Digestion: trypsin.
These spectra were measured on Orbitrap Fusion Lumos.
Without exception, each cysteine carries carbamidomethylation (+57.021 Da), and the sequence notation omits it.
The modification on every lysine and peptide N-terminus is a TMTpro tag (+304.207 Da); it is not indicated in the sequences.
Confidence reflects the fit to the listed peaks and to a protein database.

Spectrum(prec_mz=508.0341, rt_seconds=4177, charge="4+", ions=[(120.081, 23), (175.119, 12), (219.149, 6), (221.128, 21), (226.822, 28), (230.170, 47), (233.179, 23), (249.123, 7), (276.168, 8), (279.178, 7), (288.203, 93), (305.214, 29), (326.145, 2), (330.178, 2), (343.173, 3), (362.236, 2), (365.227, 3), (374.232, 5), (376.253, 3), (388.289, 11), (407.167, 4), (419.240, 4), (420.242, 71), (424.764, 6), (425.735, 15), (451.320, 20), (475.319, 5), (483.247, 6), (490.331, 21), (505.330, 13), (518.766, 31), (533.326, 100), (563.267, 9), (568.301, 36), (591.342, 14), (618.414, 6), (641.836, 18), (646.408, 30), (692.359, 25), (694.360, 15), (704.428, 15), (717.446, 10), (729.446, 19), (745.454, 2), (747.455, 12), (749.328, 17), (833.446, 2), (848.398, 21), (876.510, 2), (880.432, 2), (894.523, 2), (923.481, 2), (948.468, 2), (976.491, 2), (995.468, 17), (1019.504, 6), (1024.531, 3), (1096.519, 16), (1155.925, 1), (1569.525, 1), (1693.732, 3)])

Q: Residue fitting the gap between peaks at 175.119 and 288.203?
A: The residue matching the gap of 113.084 is leucine or isoleucine (L/I), residue mass 113.084.

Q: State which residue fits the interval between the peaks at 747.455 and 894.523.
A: A residue mass of 147.068, that of phenylalanine (F), matches the observed gap of 147.068.

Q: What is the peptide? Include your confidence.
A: {"DLITFVADRPGHDLR": "firm"}

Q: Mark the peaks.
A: y(1) (175.119) | y(2) (288.203) | y(6) (694.360) | y(7)++ (425.735) | y(8)++ (483.247) | y(9)++ (518.766) | y(10)++ (568.301) | y(11)++ (641.836) | y(12)++ (692.359) | b(1) (420.242) | b(2) (533.326) | b(3) (646.408) | b(4) (747.455) | b(5) (894.523) | y(8)-NH3 (948.468) | y(9)-NH3 (1019.504) | b(4)-H2O (729.446) | b(5)-H2O (876.510) | a(2) (505.330) | a(3) (618.414) | TF-CO internal (221.128) | TF internal (249.123) | ADR internal (343.173) | PGHD internal (407.167) | immonium F (120.081) | tag ion (305.214)